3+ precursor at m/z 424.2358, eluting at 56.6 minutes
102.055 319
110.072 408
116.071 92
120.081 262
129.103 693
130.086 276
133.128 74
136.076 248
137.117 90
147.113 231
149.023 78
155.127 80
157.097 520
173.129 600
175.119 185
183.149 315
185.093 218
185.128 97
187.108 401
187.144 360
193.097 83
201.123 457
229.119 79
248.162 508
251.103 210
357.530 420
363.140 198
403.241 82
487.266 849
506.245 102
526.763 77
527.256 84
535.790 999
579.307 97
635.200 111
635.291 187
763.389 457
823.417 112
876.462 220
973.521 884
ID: ISPPIKEEETK
Probability: 99%
Monoisotopic mass: 1269.6816 Da
Precursor mass error: +3.1 ppm
Precursor neutral mass: 1269.686 Da
Residues the ladder does not order: none
Peak annotations:
102.055,imm E
116.071,y2-NH3^2
129.103,y1-H2O
130.086,y1-NH3
147.113,y1
157.097,int(SP-CO)
173.129,a2
185.093,int(SP)
201.123,b2
248.162,y2
357.530,y9^3
487.266,y8^2
506.245,y4
535.790,y9^2
579.307,y10^2
635.291,y5
763.389,y6
876.462,y7
973.521,y8

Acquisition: The sample was sourced from Homo sapiens. Recorded for this sample: material: cultured cells; method: SILAC triplex (light, medium, heavy), Q Exactive HCD DDA; mixed cell types: embryonic stem cells, embryonic stem cell-derived MSC, bone marrow-derived MSC; extract: chromatin-bound protein fraction; fraction: 3. Protease for the digest: trypsin. MS/MS fragmentation: HCD.